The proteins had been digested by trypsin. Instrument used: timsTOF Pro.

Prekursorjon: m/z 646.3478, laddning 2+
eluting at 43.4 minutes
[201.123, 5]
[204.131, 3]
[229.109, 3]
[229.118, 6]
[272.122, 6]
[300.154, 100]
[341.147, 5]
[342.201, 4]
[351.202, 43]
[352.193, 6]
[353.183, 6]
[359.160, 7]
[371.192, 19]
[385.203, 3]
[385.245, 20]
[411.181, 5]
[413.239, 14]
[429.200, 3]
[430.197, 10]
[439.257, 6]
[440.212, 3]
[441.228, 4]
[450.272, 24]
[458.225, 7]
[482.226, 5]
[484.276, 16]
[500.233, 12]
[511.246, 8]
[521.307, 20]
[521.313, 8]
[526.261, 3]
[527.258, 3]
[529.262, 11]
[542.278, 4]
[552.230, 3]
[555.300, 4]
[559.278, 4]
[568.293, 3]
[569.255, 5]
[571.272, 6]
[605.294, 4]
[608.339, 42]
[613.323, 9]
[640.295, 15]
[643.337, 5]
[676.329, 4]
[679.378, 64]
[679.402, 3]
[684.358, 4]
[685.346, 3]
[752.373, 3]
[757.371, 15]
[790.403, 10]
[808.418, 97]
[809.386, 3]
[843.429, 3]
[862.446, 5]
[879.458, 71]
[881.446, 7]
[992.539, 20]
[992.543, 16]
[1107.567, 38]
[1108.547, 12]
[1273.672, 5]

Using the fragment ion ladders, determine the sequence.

Neutral precursor mass: 1290.681 Da, from m/z 646.3478 at charge 2+.

Series: y; read from: C-terminus; start: water plus a proton (19.018):
y2 204.131: +185.113 = a gap that could be G + K
y3 351.202: +147.071 = F
y4 450.272: +99.070 = V
y5 521.307: +71.035 = A
y6 608.339: +87.032 = S
y7 679.378: +71.039 = A
y8 808.418: +129.040 = E
y9 879.458: +71.040 = A
y10 992.543: +113.085 = L/I
y11 1107.567: +115.024 = D
Spacing between the final y ion and MH+: 184.12 = a gap that could be A + L/I

The b ions, taken from the N-terminus, build up from a proton (1.007):
b? 300.154: +299.147 = a gap that could be L/I + W
b? 413.239: +113.085 = L/I
b? 484.276: +71.037 = A
b? 613.323: +129.047 = E
b? 684.358: +71.035 = A

What the steps support is {184.12}DLAEASAVF{185.113}; they leave the rest open. I and L are not distinguished.

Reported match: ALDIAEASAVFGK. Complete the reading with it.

AL accounts for the 184.12 gap (calc. 184.121).
GK accounts for the 185.113 gap (calc. 185.116).
Calculated mass 1290.682 Da; observed 1290.681 Da.

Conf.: 99%
Matched peaks:
internal LD-CO 201.123
y(2) 204.131
internal LD 229.118
internal AEA 272.122
b(3) 300.154
internal LDI 342.201
y(3) 351.202
a(4) 385.245
b(4) 413.239
internal DIAE 429.200
y(4) 450.272
b(5) 484.276
y(5) 521.307
y(6) 608.339
b(6) 613.323
y(7) 679.378
b(7) 684.358
y(8)-H2O 790.403
y(8) 808.418
y(9) 879.458
y(10) 992.543
y(11) 1107.567